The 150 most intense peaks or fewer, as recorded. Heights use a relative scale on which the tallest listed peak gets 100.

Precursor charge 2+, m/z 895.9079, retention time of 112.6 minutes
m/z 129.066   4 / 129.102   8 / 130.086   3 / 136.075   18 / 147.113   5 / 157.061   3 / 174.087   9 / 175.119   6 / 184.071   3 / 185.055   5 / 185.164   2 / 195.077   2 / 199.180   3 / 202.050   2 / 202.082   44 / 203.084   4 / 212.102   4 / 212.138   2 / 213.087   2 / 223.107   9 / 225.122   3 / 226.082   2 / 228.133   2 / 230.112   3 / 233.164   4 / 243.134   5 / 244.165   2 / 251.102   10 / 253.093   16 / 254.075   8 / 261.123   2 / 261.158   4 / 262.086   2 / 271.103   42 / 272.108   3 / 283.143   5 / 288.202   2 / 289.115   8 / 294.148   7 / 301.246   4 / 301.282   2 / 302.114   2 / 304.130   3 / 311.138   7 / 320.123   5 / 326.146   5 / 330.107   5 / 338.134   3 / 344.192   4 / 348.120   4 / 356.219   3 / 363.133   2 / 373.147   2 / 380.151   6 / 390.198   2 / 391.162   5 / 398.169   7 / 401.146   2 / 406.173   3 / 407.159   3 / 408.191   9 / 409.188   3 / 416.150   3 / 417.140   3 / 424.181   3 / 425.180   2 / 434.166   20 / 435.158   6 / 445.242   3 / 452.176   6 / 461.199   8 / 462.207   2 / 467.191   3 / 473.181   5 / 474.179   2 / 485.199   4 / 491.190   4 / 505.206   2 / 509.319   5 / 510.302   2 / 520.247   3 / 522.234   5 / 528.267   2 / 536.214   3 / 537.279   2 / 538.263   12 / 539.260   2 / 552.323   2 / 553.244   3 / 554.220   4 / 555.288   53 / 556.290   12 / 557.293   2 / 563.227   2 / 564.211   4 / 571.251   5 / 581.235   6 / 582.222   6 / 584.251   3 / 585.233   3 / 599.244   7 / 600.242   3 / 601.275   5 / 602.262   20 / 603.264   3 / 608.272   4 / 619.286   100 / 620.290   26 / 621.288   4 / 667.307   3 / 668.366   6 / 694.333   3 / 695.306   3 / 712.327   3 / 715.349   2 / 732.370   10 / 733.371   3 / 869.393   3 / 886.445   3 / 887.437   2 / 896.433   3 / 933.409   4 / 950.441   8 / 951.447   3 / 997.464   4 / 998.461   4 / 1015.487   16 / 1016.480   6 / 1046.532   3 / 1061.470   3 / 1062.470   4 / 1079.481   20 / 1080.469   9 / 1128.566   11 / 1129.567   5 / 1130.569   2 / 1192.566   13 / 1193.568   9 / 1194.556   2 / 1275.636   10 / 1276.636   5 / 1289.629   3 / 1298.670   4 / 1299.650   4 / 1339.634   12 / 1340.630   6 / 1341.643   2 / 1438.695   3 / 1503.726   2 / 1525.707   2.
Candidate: NSSYFIEW[Dioxidation]IPNNM[Oxidation]K
Probability correct: 90%
Modified residues: dioxidation on W8 and oxidation on M13 | Monoisotopic mass: 1789.7981 Da | Error: +1.7 ppm | Explained intensity: 74% | Bonds covered: 12 of 13 | Source protein: Tubulin beta chain (PANT1444_LOCUS3371, A0A7S0E3J5) | Residues: 337-350 | Measured neutral mass: 1789.801 Da
Peak labels: 129.102 -> y1-H2O, 130.086 -> y1-NH3, 136.075 -> imm Y, 147.113 -> y1, 174.087 -> a2, 184.071 -> b2-H2O, 185.055 -> b2-NH3, 202.082 -> b2, 203.084 -> b2 isotope, 212.102 -> int PN, 223.107 -> int SY-CO, 225.122 -> int IE-H2O, 233.164 -> int FI-CO, 243.134 -> int IE, 251.102 -> int SY, 261.123 -> a3, 261.158 -> int FI, 262.086 -> int NM[Oxidation], 271.103 -> b3-H2O, 272.108 -> b3-H2O isotope, 283.143 -> int YF-CO, 289.115 -> b3, 294.148 -> y2, 311.138 -> int YF, 320.123 -> int EW[Dioxidation]-CO, 326.146 -> int PNN, 330.107 -> int EW[Dioxidation]-H2O, 338.134 -> int SSY, 344.192 -> y3-CH4SO, 348.120 -> int EW[Dioxidation], 391.162 -> y3-NH3, 398.169 -> int SYF, 408.191 -> y3, 424.181 -> a4, 434.166 -> b4-H2O, 452.176 -> b4, 473.181 -> int PNNM[Oxidation], 485.199 -> int SSYF, 505.206 -> y4-NH3, 522.234 -> y4, 555.288 -> y5-CH4SO, 556.290 -> y5-CH4SO isotope, 557.293 -> y5-CH4SO 2nd isotope, 571.251 -> a5, 581.235 -> b5-H2O, 582.222 -> b5-NH3, 599.244 -> b5, 600.242 -> b5 isotope, 602.262 -> y5-NH3, 603.264 -> y5-NH3 isotope, 608.272 -> int FIEW[Dioxidation], 619.286 -> y5, 620.290 -> y5 isotope, 621.288 -> y5 2nd isotope, 695.306 -> b6-NH3, 712.327 -> b6, 715.349 -> y6-NH3, 732.370 -> y6, 733.371 -> y6 isotope, 886.445 -> y7-CH4SO, 933.409 -> y7-NH3, 950.441 -> y7, 951.447 -> y7 isotope, 1015.487 -> y8-CH4SO, 1061.470 -> y8-H2O, 1062.470 -> y8-H2O isotope, 1079.481 -> y8, 1128.566 -> y9-CH4SO, 1129.567 -> y9-CH4SO isotope, 1130.569 -> y9-CH4SO 2nd isotope, 1192.566 -> y9, 1193.568 -> y9 isotope, 1275.636 -> y10-CH4SO, 1276.636 -> y10-CH4SO isotope, 1339.634 -> y10, 1340.630 -> y10 isotope, 1341.643 -> y10 2nd isotope, 1438.695 -> y11-CH4SO

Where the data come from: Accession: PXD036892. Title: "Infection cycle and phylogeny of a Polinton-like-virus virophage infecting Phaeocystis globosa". The study isolates and characterises a virophage (PgVV-14T) that co-infects the alga Phaeocystis globosa together with the giant virus PgV-14T. Proteomics was done on purified viral particles, a virophage-only lysate, and infected versus control cells at early, middle and late infection (4, 6 and 8 h). Experimental condition: method: Q Exactive HF. The proteins had been digested by trypsin. How were the ions fragmented? By HCD.